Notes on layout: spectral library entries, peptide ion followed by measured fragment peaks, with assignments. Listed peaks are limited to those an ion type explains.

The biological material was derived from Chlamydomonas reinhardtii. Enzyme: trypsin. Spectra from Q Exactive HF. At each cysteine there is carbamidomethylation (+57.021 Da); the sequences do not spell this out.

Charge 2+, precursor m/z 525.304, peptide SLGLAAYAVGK
#1 129.102 ... 5 = y_1-H2O
#2 136.076 ... 48 = imm. Y
#3 147.113 ... 6 = y_1
#4 173.128 ... 49 = a_2
#5 201.123 ... 18 = b_2
#6 204.134 ... 7 = y_2
#7 258.143 ... 25 = b_3
#8 303.203 ... 7 = y_3
#9 306.143 ... 9 = int AAY
#10 374.236 ... 11 = y_4
#11 377.183 ... 18 = int AAYA
#12 537.303 ... 19 = y_5
#13 608.340 ... 27 = y_6
#14 679.372 ... 31 = y_7
#15 849.480 ... 100 = y_9
Probability: 99%

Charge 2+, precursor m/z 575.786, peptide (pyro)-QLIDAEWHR
#1 110.072 ... 1 = imm. H
#2 159.091 ... 3 = imm. W
#3 175.119 ... 10 = y_1
#4 197.128 ... 5 = a_2
#5 229.118 ... 4 = int ID
#6 312.177 ... 8 = y_2
#7 453.235 ... 13 = b_4
#8 498.252 ... 23 = y_3
#9 627.296 ... 32 = y_4
#10 698.341 ... 24 = y_5
#11 813.361 ... 100 = y_6
Probability: 99%